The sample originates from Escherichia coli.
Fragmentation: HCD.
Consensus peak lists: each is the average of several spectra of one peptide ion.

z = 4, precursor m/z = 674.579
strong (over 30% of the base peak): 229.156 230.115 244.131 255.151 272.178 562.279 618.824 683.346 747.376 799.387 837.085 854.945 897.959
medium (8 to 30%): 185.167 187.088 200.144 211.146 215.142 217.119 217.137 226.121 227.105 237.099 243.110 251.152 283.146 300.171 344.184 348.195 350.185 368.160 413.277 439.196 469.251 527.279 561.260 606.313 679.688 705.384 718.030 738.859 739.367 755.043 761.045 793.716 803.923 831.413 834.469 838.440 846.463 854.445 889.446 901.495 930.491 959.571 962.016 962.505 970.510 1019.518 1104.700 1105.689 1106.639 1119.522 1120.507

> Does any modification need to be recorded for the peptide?
No, there is none to report.

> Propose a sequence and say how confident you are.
{"WLDEDNKSTLQELADRYGVSAER": 0.99}

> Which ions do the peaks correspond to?
215.142 -> TL internal, 226.121 -> GVS-H2O internal, 244.131 -> GVS internal, 272.178 -> a2, 300.171 -> b2, 469.251 -> y8 2+, 562.279 -> y10 2+, 618.824 -> y11 2+, 679.688 -> y18 3+, 683.346 -> y12 2+, 718.030 -> y19 3+, 738.859 -> y13-NH3 2+, 739.367 -> y13-NH3 2+ iso1, 747.376 -> y13 2+, 761.045 -> y20 3+, 799.387 -> y21 3+, 803.923 -> y14 2+, 837.085 -> y22 3+, 854.445 -> y15 2+, 854.945 -> y15 2+ iso1, 889.446 -> y16-NH3 2+, 897.959 -> y16 2+

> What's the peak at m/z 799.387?
m/z 799.387, ion y21 3+, the last 21 residues (DEDNKSTLQELADRYGVSAER), charge 3+.

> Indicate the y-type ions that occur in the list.
y8, y10, y11, y12, y13, y14, y15, y16, y18, y19, y20, y21 and y22.

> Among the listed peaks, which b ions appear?
b2.

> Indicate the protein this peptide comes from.
RNA polymerase sigma factor RpoH (rpoH, P0AGB3), residues 244 to 266.